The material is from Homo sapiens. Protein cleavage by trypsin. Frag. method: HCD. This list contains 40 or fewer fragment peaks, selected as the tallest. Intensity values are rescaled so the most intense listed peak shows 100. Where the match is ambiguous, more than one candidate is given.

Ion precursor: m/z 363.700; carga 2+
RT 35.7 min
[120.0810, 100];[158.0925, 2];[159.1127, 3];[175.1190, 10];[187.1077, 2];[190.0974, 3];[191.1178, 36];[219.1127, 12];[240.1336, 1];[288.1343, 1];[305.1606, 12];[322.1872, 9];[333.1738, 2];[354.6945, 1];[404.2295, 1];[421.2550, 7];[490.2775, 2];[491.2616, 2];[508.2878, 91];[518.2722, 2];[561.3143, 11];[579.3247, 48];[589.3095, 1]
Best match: FASVFR (0.99)
Calculated monoisotopic mass: 725.3861 Da; Bond coverage: 5 of 5; Observed mass: 725.385 Da
Annotated peaks:
  120.08 imm(F)
  508.29 y4
  579.32 y5
  191.12 a2
  219.11 b2
  305.16 y2-NH3
  561.31 y5-H2O
  175.12 y1
  322.19 y2
  421.26 y3
  159.11 internal SV-CO
  491.26 y4-NH3
  158.09 y1-NH3
  490.28 y4-H2O
  187.11 internal SV
  288.13 b3-H2O
  354.69 prec-H2O²⁺
  404.23 y3-NH3